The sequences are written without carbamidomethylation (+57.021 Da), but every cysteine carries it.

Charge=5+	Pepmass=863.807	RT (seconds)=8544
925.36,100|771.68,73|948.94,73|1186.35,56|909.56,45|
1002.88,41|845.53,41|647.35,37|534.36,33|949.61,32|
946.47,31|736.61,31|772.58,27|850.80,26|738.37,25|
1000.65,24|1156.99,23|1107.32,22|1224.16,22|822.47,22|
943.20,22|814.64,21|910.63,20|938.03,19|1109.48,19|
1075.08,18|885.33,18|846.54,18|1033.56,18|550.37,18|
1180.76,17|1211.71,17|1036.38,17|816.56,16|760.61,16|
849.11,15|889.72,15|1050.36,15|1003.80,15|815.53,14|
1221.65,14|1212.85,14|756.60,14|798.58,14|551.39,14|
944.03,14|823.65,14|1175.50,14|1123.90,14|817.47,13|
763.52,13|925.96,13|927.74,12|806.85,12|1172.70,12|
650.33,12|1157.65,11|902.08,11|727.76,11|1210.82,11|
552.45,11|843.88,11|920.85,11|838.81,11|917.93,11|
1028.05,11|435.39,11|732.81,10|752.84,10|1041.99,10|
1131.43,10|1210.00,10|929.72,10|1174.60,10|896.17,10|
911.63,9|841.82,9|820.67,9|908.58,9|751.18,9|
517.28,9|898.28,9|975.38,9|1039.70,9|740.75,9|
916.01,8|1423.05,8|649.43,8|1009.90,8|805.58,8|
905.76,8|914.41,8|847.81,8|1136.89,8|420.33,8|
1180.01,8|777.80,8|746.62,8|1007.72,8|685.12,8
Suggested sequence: KNHEEEM[Oxidation]RDLQNVSTGDVNVEMNAAP[Oxidation]GVDLTELLNNMR
Posterior probability: 0.45
Could also be: KNHEEEM[Oxidation]RDLQNVSTGDVNVEM[Oxidation]NAAPGVDLTELLNNMR [0.15]; KNH[Oxidation]EEEMRDLQNVSTGDVNVEMNAAP[Oxidation]GVDLTELLNNMR [0.05]
The doubt is over which residue is modified.
Measured neutral mass: 4313.999 Da
Peak assignments (first sequence): y3 (420.33), y4 (534.36), y5 (647.35), y6 (760.61), b20+++ (771.68), b13++ (820.67), b7 (914.41), y18++ (1002.88), b19++ (1107.32), b32+++ (1186.35)

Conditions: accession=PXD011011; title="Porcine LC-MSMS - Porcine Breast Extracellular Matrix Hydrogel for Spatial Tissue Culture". Sample organism: Sus scrofa domesticus. Recorded for this sample: material: decellularized breast fatty tissue extracellular matrix. Proteins were digested with trypsin. Spectra were acquired on LTQ Orbitrap Elite. The fragment scans are low resolution (about ±0.5 m/z).